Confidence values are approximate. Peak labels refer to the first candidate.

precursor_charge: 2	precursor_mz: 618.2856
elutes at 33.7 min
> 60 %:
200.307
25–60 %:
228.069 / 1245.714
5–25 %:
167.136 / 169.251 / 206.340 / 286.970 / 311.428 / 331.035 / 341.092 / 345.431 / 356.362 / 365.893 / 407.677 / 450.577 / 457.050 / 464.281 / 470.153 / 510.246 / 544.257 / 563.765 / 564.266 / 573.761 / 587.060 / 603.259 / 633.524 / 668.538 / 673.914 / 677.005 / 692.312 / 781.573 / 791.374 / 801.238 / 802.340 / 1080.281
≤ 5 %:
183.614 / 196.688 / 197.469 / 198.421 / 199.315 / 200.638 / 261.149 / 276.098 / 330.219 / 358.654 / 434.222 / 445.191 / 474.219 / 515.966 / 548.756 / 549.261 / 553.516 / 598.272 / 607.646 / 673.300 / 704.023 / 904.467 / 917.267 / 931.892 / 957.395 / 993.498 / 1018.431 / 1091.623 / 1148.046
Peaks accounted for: y4 434.222; b4 445.191; b5 544.257; b10^2 573.761; b6 673.300; y6 692.312; y7 791.374; b7 802.340; y8 904.467; b9 1018.431
Peptide call: N[+0.9840]SQ[+0.9840]IVEESEKA
Estimated confidence: likely
Measured neutral mass: 1234.557 Da

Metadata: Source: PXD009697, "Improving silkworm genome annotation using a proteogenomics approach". The material is from Bombyx mori. Proteins extracted, separated by SDS-PAGE, in-gel digested; peptides analysed by shotgun nanoflow LC-MS/MS on an Ettan MDLC system coupled to an LTQ-Orbitrap. Digestion was done with trypsin. The measurements were made on LTQ Orbitrap.